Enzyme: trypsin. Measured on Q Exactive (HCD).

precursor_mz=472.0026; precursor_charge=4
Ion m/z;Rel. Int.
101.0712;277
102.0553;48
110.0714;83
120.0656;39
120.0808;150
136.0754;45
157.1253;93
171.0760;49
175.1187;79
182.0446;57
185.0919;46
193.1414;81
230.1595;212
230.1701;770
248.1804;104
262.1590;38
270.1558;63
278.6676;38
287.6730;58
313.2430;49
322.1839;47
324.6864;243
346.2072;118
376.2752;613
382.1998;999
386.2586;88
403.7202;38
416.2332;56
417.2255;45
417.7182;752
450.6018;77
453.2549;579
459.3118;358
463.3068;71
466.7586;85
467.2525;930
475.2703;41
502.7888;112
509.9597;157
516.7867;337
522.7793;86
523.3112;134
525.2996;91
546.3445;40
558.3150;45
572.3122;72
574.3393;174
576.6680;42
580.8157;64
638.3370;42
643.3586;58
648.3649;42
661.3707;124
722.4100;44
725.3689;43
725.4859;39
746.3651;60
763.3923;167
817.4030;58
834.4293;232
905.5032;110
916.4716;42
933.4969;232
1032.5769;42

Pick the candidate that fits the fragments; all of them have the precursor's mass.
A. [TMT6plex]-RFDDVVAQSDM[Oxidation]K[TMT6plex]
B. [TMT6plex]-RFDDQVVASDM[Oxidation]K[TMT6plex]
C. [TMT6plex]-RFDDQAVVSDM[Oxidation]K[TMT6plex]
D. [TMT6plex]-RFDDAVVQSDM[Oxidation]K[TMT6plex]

Choice D, [TMT6plex]-RFDDAVVQSDM[Oxidation]K[TMT6plex]. Series b and y, matched ions: 12 for A, 10 for B, 10 for C and 15 for D.

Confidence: near certain, 99%
Interpreted peaks:
382.1998  b4(2+)
467.2525  b6(2+)
230.1701  cleaved tag
417.7182  b5(2+)
376.2752  y1
459.3118  y2-CH4SO
516.7867  b7(2+)
101.0712  Imm-Q
324.6864  b3(2+)
933.4969  b6
834.4293  b5
230.1595  y2-CH4SO(2+)
574.3393  y3-CH4SO
763.3923  b4
120.0808  Imm-F
523.3112  y2
661.3707  y4-CH4SO
905.5032  a6
580.8157  b8(2+)
746.3651  b4-NH3
817.4030  b5-NH3
725.3689  y4
916.4716  b6-NH3
638.3370  y3
648.3649  b3
262.1590  y2(2+)